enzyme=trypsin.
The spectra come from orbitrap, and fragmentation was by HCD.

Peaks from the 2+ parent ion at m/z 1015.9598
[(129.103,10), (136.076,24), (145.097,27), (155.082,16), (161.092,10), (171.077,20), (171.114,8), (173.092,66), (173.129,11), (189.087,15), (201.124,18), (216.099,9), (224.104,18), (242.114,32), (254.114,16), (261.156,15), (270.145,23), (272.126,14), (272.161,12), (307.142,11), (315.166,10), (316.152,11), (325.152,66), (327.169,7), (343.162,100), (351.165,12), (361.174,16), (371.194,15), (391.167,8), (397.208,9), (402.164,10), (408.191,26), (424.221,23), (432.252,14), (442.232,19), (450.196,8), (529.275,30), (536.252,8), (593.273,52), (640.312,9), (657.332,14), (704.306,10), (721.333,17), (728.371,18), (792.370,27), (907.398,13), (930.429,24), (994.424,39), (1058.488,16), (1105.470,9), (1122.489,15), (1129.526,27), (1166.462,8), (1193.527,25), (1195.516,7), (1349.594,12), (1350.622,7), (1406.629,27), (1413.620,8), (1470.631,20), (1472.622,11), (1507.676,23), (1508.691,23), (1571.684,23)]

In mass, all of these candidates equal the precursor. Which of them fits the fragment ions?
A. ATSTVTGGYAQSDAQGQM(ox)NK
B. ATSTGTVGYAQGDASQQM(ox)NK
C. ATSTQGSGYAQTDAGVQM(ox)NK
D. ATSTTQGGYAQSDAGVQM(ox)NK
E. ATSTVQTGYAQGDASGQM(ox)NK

A fits best.

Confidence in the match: 99%
Fragment ions:
y2 +NK 261.156
y3 +M(ox) 408.191
y4 +Q 536.252
y5 +G 593.273
y6 +Q 721.333
y7 +A 792.370
y8 +D 907.398
y9 +S 994.424
y10 +Q 1122.489
y11 +A 1193.527
y13 +GY 1413.620
y14 +G 1470.631
y15 +T 1571.684
b2 +AT 173.092
b4 +ST 361.174
y1-H2O 129.103
y3-NH3 391.167
y5-CH4SO 529.275
y6-CH4SO 657.332
y6-NH3 704.306
y7-CH4SO 728.371
y9-CH4SO 930.429
y10-CH4SO 1058.488
y10-NH3 1105.470
y11-CH4SO 1129.526
y14-CH4SO 1406.629
y15-CH4SO 1507.676
b2-H2O 155.082
b3-H2O 242.114
b4-H2O 343.162
b5-H2O 442.232
a2 145.097
internal TS-CO 161.092
internal TS-H2O 171.077
internal TV-CO 173.129
internal TS 189.087
internal TV 201.124
internal QS 216.099
internal VTGG 315.166
internal AQSD 402.164
imm. Y 136.076
y15-CH4SO M+1 1508.691